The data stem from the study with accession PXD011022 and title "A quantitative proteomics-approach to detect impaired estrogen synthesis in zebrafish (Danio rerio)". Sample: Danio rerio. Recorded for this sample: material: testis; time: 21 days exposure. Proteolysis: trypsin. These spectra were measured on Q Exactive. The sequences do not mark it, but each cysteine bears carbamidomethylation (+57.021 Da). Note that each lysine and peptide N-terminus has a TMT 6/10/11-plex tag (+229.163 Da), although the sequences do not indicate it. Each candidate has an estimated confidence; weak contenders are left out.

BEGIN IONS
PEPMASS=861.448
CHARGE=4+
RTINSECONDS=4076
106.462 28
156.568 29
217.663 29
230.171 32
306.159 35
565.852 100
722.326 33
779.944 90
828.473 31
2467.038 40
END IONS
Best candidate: ANTSGLKPTTEPPPVTVTDNELWTEMR
Match confidence: tentative
Lower-ranked matches: none in contention
Neutral mass: 3441.763 Da
Fragment assignments: 306.16 (y2), 722.33 (y5), 565.85 (b7++), 779.94 (b11++), 828.47 (b12++), 230.17 (cleaved tag)